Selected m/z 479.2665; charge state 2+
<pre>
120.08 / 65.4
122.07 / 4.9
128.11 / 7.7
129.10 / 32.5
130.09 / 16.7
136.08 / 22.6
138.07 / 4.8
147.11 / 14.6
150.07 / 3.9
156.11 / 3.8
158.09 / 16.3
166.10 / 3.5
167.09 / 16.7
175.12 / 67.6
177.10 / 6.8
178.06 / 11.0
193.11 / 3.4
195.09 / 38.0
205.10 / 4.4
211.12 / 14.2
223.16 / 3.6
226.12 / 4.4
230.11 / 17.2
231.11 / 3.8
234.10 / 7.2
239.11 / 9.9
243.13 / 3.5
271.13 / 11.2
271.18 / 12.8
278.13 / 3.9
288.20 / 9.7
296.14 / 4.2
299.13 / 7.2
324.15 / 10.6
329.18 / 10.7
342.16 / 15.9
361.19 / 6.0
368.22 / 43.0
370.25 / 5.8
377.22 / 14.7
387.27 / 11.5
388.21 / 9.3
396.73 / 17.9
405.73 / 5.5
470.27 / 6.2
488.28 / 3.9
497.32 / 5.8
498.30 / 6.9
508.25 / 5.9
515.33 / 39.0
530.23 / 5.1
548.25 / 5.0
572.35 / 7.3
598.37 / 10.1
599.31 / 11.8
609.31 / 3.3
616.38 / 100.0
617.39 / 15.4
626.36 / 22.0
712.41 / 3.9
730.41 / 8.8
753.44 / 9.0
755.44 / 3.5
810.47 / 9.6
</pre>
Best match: FGHTQVLR
Reliability: secure
Other possibilities: none
Mods: none
Elemental formula: C43H68N14O11
Error: -0.8 ppm
Share of listed intensity explained: 67%
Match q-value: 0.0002
Observed mass: 956.518 Da
Order taken from the database: none
Peaks accounted for: y5 = 616.38, y1 = 175.12, imm F = 120.08, y6-H2O²⁺ = 368.22, y4 = 515.33, int GH = 195.09, y7-H2O²⁺ = 396.73, int TQ = 230.11, int GH-CO = 167.09, y1-NH3 = 158.09, b3 = 342.16, y6²⁺ = 377.22, int HT-CO = 211.12, y2-NH3 = 271.18, y3 = 387.27, int TQV = 329.18, b3-H2O = 324.15, y5-H2O = 598.37, int HT = 239.11, y2 = 288.20, y6 = 753.44, y4-NH3 = 498.30, a2 = 177.10, y3-NH3 = 370.25, y4-H2O = 497.32, y7²⁺ = 405.73, b2 = 205.10, int GHT = 296.14, int GHT-H2O = 278.13

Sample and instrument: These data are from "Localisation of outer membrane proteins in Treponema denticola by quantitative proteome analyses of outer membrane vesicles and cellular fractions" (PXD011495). The sample under study is from Treponema denticola ATCC 35405. Experimental condition: strain: ATCC 35405. Digestion enzyme: trypsin. Acquired on Q Exactive.